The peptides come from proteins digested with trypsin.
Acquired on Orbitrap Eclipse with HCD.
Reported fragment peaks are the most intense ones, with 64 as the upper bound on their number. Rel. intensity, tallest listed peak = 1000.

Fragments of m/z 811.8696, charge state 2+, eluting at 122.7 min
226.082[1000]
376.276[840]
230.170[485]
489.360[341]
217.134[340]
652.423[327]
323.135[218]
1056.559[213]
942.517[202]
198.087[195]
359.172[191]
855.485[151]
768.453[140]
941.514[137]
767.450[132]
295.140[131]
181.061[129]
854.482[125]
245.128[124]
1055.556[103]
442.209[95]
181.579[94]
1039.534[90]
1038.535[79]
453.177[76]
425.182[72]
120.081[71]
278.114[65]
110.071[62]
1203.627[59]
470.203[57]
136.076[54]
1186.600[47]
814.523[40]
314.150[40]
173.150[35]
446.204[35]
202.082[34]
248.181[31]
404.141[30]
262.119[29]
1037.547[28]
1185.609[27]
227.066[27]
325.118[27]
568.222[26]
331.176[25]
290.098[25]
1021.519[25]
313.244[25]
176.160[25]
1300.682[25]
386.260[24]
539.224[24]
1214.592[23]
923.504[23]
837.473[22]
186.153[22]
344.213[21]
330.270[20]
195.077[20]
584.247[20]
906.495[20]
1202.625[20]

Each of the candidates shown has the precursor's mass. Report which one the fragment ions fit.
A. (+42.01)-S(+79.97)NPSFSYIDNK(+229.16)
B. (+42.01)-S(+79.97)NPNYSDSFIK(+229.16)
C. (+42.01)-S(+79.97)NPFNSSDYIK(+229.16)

Answer: C, (+42.01)-S(+79.97)NPFNSSDYIK(+229.16). A count of matched b and y ions gives 2 for A, 3 for B and 8 for C.

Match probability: 99%
Fragment matches: [(120.08, "immonium F"), (136.08, "immonium Y"), (202.08, "internal NS"), (217.13, "internal PF-CO"), (226.08, "b(2)-H3PO4"), (230.17, "tag ion"), (245.13, "internal PF"), (262.12, "internal FN"), (290.10, "internal SSD"), (323.14, "b(3)-H3PO4"), (359.17, "internal NPF"), (376.28, "y(1)"), (404.14, "internal NSSD"), (446.20, "internal PFNS"), (470.20, "b(4)-H3PO4"), (489.36, "y(2)"), (584.25, "b(5)-H3PO4"), (652.42, "y(3)"), (767.45, "y(4)"), (854.48, "y(5)"), (923.50, "y(6)-H2O"), (941.51, "y(6)"), (1037.55, "y(7)-H2O"), (1038.54, "y(7)-NH3"), (1039.53, "y(7)-NH3 M+1"), (1055.56, "y(7)"), (1185.61, "y(8)-NH3"), (1202.63, "y(8)")]